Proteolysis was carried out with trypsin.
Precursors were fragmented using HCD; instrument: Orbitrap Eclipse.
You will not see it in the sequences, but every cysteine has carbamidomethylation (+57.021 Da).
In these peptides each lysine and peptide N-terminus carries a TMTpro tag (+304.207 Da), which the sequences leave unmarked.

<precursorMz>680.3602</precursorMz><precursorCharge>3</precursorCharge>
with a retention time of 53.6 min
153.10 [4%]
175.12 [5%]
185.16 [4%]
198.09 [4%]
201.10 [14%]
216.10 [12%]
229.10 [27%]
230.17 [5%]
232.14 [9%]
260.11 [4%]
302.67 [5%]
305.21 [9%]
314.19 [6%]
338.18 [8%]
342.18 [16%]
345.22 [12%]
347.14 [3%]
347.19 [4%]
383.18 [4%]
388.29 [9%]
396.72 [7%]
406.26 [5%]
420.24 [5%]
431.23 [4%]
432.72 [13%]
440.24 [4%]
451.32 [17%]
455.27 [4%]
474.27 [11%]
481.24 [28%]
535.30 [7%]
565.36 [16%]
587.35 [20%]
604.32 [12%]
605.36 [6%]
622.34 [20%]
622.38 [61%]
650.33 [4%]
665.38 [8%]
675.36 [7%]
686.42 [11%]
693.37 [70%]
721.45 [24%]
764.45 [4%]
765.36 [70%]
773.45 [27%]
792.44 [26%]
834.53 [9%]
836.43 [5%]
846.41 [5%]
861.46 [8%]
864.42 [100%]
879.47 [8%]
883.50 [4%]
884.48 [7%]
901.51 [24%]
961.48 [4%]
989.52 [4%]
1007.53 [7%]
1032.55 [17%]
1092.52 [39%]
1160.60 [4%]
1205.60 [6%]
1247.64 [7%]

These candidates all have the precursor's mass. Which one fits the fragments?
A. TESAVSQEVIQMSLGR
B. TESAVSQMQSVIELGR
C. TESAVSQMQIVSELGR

B

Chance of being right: 99%
Explained peaks: {"y1": 175.12, "y2": 232.14, "intact tag": 305.21, "y3": 345.22, "internal-SQM": 347.14, "b1": 406.26, "y4": 474.27, "b2": 535.30, "y5": 587.35, "b3-H2O": 604.32, "b3": 622.34, "a4": 665.38, "b4-H2O": 675.36, "y6": 686.42, "b4": 693.37, "a5": 764.45, "y7": 773.45, "b5": 792.44, "b6-H2O": 861.46, "b6": 879.47, "y8-H2O": 883.50, "y8-NH3": 884.48, "y8": 901.51, "b7-H2O": 989.52, "b7": 1007.53, "y9": 1032.55, "y10": 1160.60, "y11": 1247.64}
Probable second peptide in the scan: DTEDVPMILVGNK, 3+, precursor 680.38. Ions: y1 451.32, y2 565.36, y3 622.38, b3 650.33, y4 721.45, b4 765.36, y5 834.53, b5 864.42, b6 961.48, b7 1092.52, b8 1205.60